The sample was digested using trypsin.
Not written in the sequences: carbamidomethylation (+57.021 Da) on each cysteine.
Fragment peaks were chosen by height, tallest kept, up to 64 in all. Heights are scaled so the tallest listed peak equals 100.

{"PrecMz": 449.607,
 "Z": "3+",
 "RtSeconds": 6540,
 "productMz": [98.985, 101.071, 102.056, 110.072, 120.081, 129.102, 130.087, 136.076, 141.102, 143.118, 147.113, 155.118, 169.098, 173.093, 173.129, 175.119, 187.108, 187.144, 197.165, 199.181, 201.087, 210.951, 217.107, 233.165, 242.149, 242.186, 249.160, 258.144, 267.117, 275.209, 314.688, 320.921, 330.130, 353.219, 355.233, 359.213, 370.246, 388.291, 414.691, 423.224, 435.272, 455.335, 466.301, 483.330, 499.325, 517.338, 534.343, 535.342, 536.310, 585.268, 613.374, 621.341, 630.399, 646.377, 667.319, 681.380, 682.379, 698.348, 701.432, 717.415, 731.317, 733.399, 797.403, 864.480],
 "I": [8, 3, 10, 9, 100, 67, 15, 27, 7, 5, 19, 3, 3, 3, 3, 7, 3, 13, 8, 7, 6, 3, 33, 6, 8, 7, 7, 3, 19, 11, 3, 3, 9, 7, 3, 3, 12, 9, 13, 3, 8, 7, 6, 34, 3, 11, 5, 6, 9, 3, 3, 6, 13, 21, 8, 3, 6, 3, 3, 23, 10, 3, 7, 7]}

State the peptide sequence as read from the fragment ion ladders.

The neutral mass calculated from the precursor m/z 449.607 and charge 3+ is 1345.799 Da.

y series | from C-terminus | start H2O + H+ (19.018):
y1 147.113: +128.095 = K
y2 275.209: +128.096 = K
y3 388.291: +113.082 = L/I
y4 517.338: +129.047 = E
y5 646.377: +129.039 = E
y6 717.415: +71.038 = A
y7 864.480: +147.065 = F
Gap from the last y ion to MH+: 482.33 = residues not identified by this step

b series (read from the N-terminus; start 1.007, a proton):
b2 242.186: +241.179 = a gap, perhaps K + L/I
b 370.246: +128.060 = a gap, perhaps Q, or A + G
b 483.330: +113.084 = L/I
b 630.399: +147.069 = F
b 701.432: +71.033 = A

Sequence with mass gaps: <241.179><128.060>LFAEELKK. Read L as L or I.

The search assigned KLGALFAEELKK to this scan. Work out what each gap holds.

241.179: KL, 241.179 by calculation
128.060: GA, 128.059 by calculation
Total: 1345.797 Da calculated, 1345.799 Da from the precursor.

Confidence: secure
Matched peaks: 120.081 (immonium F), 129.102 (y1-H2O), 483.330 (b5), 717.415 (y6), 646.377 (y5), 147.113 (y1), 130.087 (y1-NH3), 630.399 (b6), 370.246 (b4), 275.209 (y2), 517.338 (y4), 102.056 (immonium E), 330.130 (int(AEE)), 388.291 (y3), 242.149 (int(LGA)), 353.219 (b4-NH3), 864.480 (y7), 455.335 (a5), 242.186 (b2), 141.102 (b3-H2O++), 233.165 (b5-H2O++), 466.301 (b5-NH3), 201.087 (int(AE)), 314.688 (y5-H2O++), 173.093 (int(AE-CO)), 499.325 (y4-H2O), 359.213 (y6++), 355.233 (int(LGAL)), 613.374 (b6-NH3), 701.432 (b7)